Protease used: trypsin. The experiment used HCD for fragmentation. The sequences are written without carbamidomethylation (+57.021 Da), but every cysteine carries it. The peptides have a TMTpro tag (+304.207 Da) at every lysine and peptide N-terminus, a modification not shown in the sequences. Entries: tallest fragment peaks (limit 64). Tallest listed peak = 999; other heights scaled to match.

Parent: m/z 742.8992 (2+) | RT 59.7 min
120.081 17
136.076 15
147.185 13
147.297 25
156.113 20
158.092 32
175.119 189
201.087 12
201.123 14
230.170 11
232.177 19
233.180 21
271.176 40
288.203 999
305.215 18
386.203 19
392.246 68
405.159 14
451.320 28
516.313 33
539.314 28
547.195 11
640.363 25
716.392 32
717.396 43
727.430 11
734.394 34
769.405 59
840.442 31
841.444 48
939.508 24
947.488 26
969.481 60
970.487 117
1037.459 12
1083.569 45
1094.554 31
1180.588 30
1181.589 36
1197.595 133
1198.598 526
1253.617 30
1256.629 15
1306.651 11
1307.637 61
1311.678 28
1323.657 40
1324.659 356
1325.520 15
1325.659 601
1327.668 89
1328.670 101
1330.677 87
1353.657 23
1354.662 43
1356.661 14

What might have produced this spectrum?
SFTEAEIDIR
How sure: 99%
Close rivals: none found

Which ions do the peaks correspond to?
120.081 immonium F, 158.092 y1-NH3, 175.119 y1, 201.087 int EA, 271.176 y2-NH3, 288.203 y2, 305.215 intact tag, 386.203 y3-NH3, 392.246 b1, 516.313 y4, 539.314 b2, 640.363 b3, 716.392 y6, 769.405 b4, 840.442 b5, 969.481 b6, 1197.595 b8

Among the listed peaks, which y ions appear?
y1, y2, y4 and y6.

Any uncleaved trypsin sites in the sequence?
Missed sites: 0.

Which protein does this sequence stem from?
Protein MON2 homolog (Mon2, Q80TL7), residues 1562 to 1571.

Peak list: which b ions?
b1, b2, b3, b4, b5, b6 and b8.